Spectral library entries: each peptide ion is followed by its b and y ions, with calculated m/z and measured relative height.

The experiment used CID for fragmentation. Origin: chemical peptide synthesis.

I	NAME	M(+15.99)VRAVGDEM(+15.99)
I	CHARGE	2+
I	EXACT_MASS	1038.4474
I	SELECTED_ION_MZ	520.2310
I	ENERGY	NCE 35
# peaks
  166.053 (340) [y1+]
  247.111 (44) [b2+]
  295.096 (198) [y2+]
  373.187 (33) [b7++]
  397.179 (11) [y7++]
  403.212 (154) [b3+]
  410.123 (132) [y3+]
  437.708 (165) [b8++]
  446.713 (55) [y8++]
  467.144 (714) [y4+]
  474.249 (252) [b4+]
  566.213 (176) [y5+]
  573.318 (999) [b5+]
  630.339 (220) [b6+]
  637.250 (132) [y6+]
  745.366 (527) [b7+]
  793.351 (154) [y7+]
  874.409 (900) [b8+]

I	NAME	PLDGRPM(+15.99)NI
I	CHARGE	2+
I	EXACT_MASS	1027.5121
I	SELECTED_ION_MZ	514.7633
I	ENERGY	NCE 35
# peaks
  211.144 (220) [b2+]
  246.145 (30) [y2+]
  326.171 (170) [b3+]
  383.193 (40) [b4+]
  392.195 (40) [b7++]
  393.180 (10) [y3+]
  449.216 (380) [b8++]
  466.237 (30) [y8++]
  490.233 (160) [y4+]
  539.294 (170) [b5+]
  646.334 (20) [y5+]
  703.356 (230) [y6+]
  783.382 (50) [b7+]
  818.383 (999) [y7+]
  931.467 (150) [y8+]

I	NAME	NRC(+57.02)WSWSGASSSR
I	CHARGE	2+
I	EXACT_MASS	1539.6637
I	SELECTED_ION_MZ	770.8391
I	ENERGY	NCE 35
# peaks
  262.151 (51) [y2+]
  271.151 (186) [b2+]
  282.640 (17) [y6++]
  326.156 (68) [y7++]
  349.183 (85) [y3+]
  419.196 (102) [y8++]
  431.182 (169) [b3+]
  436.215 (203) [y4+]
  445.690 (34) [b6++]
  462.712 (34) [y9++]
  489.206 (51) [b7++]
  507.252 (119) [y5+]
  517.717 (34) [b8++]
  553.235 (119) [b9++]
  555.752 (34) [y10++]
  564.274 (525) [y6+]
  596.751 (186) [b10++]
  617.261 (186) [b4+]
  635.767 (119) [y11++]
  640.267 (119) [b11++]
  651.306 (745) [y7+]
  683.783 (102) [b12++]
  704.293 (339) [b5+]
  713.818 (322) [y12++]
  837.385 (491) [y8+]
  890.373 (288) [b6+]
  924.417 (999) [y9+]
  977.405 (254) [b7+]
  1034.426 (119) [b8+]
  1105.463 (339) [b9+]
  1110.496 (660) [y10+]
  1192.495 (186) [b10+]
  1270.527 (830) [y11+]
  1279.527 (152) [b11+]
  1366.559 (237) [b12+]

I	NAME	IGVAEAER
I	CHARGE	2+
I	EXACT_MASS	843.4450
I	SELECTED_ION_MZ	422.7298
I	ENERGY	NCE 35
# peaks
  171.113 (240) [b2+]
  175.119 (40) [y1+]
  270.181 (270) [b3+]
  304.162 (60) [y2+]
  337.677 (330) [y6++]
  341.218 (160) [b4+]
  366.188 (40) [y7++]
  375.199 (260) [y3+]
  470.261 (90) [b5+]
  504.241 (470) [y4+]
  541.298 (30) [b6+]
  575.278 (999) [y5+]
  670.341 (30) [b7+]
  674.347 (390) [y6+]
  731.368 (450) [y7+]

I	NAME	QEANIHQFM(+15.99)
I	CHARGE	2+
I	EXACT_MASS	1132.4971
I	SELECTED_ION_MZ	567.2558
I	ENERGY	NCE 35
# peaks
  166.053 (190) [y1+]
  258.108 (100) [b2+]
  313.122 (320) [y2+]
  329.146 (40) [b3+]
  403.187 (160) [y6++]
  438.705 (330) [y7++]
  441.180 (140) [y3+]
  443.188 (20) [b4+]
  484.733 (70) [b8++]
  503.227 (50) [y8++]
  556.273 (70) [b5+]
  578.239 (999) [y4+]
  691.323 (400) [y5+]
  693.331 (100) [b6+]
  805.366 (350) [y6+]
  821.390 (80) [b7+]
  876.403 (340) [y7+]
  968.458 (180) [b8+]
  1005.446 (10) [y8+]

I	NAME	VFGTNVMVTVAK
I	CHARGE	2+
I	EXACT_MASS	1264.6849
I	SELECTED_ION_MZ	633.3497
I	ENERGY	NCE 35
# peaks
  218.150 (30) [y2+]
  247.144 (180) [b2+]
  304.166 (30) [b3+]
  317.218 (30) [y3+]
  405.213 (40) [b4+]
  418.266 (180) [y4+]
  510.281 (20) [y10++]
  517.334 (100) [y5+]
  519.256 (50) [b5+]
  583.816 (270) [y11++]
  618.325 (110) [b6+]
  648.375 (390) [y6+]
  747.443 (140) [y7+]
  749.365 (40) [b7+]
  848.433 (70) [b8+]
  861.486 (220) [y8+]
  949.481 (20) [b9+]
  962.534 (90) [y9+]
  1019.555 (999) [y10+]
  1048.550 (30) [b10+]
  1119.587 (20) [b11+]
  1166.624 (30) [y11+]